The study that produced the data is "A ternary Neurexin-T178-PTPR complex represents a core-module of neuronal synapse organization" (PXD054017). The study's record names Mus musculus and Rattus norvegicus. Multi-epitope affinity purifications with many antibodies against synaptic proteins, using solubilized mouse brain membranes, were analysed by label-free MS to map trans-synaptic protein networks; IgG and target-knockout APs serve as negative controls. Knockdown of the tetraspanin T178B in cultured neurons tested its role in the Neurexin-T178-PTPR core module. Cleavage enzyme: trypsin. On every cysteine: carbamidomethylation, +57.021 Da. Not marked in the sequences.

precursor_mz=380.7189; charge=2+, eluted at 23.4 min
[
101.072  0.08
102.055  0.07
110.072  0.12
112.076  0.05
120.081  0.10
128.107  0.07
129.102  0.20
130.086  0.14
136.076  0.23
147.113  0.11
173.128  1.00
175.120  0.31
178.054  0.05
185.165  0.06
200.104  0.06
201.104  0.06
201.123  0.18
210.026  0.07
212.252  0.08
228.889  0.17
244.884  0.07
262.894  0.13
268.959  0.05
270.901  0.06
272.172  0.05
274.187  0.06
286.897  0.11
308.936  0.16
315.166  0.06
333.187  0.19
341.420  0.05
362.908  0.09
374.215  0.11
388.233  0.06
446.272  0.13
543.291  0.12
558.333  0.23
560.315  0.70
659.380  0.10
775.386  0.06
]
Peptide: TVNLASR
Match confidence: high, 95%
Modifications: none | Formula: C31H57N11O11 | Error: -0.9 ppm | Backbone bonds with an ion: 5 of 6 | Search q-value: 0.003 | Neutral mass: 759.423 Da | Order taken from the database: A5-S6
Peak assignments:
175.120 → y1
333.187 → y3
446.272 → y4
560.315 → y5
659.380 → y6
201.123 → b2
315.166 → b3
543.291 → y5-NH3
173.128 → a2